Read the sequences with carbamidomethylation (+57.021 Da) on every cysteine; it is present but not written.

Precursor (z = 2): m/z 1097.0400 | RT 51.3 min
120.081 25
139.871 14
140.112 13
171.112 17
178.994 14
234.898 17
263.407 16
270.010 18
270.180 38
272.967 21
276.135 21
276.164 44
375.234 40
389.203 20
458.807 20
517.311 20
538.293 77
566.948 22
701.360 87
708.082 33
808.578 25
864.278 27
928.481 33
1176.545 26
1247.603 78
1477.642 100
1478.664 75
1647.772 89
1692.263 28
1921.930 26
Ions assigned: y2 +TR = 276.164, y3 +V = 375.234, y4 +Y = 538.293, y5 +Y = 701.360, y7 +NL = 928.481, y10 +GFD = 1247.603, y12 +DD = 1477.642, b2 +GL = 171.112, b3 +V = 270.180, internal FQ = 276.135, imm F = 120.081
Match: GLVFQK(carb)DDGFDNLYYVTR
Conf.: 90%
Could also be: n/a
PTMs: carbamylation on K6
Precursor mass error: +5.3 ppm
Intensity explained: 52%
Bonds covered: 9 of 17
Protein match: CST complex subunit STN1 (STN1, Q9H668)
Taxon: Homo sapiens

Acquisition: Sample source (organism): Homo sapiens. The sample was digested using trypsin. Tandem mass spectra were obtained by HCD.